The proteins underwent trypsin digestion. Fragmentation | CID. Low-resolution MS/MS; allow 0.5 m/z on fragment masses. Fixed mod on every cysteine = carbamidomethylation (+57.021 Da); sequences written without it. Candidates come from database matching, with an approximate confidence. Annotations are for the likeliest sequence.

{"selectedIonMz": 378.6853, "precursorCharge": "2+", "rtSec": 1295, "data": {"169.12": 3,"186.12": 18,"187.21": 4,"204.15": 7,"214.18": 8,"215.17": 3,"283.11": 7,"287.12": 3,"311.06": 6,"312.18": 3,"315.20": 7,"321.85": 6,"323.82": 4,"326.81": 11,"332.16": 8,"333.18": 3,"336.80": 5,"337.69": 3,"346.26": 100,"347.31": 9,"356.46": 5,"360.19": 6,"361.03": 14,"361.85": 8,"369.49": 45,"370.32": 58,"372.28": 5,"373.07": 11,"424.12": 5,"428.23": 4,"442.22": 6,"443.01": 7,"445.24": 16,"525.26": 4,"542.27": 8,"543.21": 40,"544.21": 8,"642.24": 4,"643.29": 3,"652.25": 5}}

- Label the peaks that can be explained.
  186.12,a2+ or y2-H2O+
204.15,y2+
214.18,b2+
311.06,b3-H2O+
369.49,parent-H2O++
428.23,y4+
543.21,y5+
544.21,y5+ isotope
642.24,y6+

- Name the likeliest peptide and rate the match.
  NVDHSGK [0.95]

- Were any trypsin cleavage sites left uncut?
  There are none.

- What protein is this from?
  6-phosphogluconolactonase (pgl, P52697), residues 281 to 287.